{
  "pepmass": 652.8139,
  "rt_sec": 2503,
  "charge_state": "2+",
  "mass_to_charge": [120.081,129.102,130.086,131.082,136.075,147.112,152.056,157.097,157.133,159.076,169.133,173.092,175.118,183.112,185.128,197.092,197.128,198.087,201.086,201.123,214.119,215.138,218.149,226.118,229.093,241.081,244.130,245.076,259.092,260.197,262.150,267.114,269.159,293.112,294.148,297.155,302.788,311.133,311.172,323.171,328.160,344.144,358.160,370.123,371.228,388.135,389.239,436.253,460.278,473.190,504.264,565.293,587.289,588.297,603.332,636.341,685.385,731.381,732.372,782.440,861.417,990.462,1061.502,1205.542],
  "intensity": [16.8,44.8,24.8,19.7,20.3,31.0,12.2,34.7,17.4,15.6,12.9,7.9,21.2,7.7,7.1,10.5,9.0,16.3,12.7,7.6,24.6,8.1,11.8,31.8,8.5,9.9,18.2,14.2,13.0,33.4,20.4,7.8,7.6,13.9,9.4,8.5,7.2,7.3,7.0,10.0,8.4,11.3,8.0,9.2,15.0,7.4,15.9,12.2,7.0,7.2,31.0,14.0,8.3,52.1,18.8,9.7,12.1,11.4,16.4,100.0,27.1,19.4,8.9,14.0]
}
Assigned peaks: [(147.112, "y1"), (260.197, "y2"), (389.239, "y3"), (504.264, "y4"), (603.332, "y5"), (732.372, "y6"), (861.417, "y7"), (990.462, "y8"), (1061.502, "y9"), (1205.542, "y11"), (157.097, "b2"), (244.130, "b3"), (130.086, "y1-NH3"), (371.228, "y3-H2O"), (226.118, "b3-H2O"), (297.155, "b4-H2O"), (129.102, "a2"), (344.144, "int(EVD)"), (358.160, "int(EEV)"), (370.123, "int(EEE-H2O)"), (388.135, "int(EEE)")]
Call: VGSAEEEVDELK - almost certain, 99%
PTMs: none; Calculated monoisotopic mass: 1303.6143 Da; Precursor mass error: -0.8 ppm; Share of listed intensity explained: 40%; Protein match: Chromosome partition protein (mukB, B4ET39); Protein positions: 385-396; Species: Proteus mirabilis; Precursor neutral mass: 1303.613 Da; Residues the ladder does not order: none

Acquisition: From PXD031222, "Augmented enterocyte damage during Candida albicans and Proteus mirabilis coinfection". Species in the dataset: Candida albicans and Proteus mirabilis HI4320. Experimental condition: strain: HI4320; medium: KBM cell culture medium; treatment: none (unconditioned medium); time: 5 h. The digesting enzyme was trypsin. Instrument of acquisition: Q Exactive HF.